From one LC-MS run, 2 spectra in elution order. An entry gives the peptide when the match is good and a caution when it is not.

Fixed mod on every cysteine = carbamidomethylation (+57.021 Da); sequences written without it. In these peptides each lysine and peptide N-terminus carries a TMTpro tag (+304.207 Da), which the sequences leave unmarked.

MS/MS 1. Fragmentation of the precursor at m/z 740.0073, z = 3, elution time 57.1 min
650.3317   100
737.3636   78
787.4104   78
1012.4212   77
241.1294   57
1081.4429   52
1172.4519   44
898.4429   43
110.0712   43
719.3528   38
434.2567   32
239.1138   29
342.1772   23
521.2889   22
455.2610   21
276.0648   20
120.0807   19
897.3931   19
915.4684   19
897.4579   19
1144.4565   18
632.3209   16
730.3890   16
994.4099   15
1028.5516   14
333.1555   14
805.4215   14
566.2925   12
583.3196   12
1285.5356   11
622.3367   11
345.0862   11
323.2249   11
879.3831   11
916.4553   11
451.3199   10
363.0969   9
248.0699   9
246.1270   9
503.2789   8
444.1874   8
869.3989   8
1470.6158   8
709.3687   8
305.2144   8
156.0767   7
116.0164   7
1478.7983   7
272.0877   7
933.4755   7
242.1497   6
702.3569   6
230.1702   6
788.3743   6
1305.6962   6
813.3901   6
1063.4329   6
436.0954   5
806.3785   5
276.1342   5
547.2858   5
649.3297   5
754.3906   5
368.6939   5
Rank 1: not identified

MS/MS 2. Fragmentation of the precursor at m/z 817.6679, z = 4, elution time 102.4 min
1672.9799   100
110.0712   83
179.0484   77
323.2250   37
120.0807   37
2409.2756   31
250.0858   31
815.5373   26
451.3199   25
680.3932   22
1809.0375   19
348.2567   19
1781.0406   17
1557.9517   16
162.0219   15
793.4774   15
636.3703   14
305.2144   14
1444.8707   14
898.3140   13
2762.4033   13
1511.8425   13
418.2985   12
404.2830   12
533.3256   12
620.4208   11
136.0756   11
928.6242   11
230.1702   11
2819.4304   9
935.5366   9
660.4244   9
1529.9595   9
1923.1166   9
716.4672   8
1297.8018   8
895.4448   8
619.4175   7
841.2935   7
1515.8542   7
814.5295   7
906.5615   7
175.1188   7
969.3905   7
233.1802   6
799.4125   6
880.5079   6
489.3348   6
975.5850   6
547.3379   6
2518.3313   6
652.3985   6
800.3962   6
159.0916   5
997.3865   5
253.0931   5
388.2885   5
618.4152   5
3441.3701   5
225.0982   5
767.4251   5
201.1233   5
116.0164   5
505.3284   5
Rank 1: not identified

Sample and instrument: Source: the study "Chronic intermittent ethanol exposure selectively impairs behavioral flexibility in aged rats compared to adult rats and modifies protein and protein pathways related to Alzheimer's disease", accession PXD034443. The sample comes from Rattus norvegicus. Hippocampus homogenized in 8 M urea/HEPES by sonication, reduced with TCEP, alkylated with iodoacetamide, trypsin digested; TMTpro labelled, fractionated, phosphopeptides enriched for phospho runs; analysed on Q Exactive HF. Conditions of this sample: material: hippocampus; time: aged (70 weeks old at start); tmt mix: ethanol gavage and water gavage rats; fraction: 16. Proteins were subjected to digestion with trypsin. Acquisition was done on Q Exactive HF.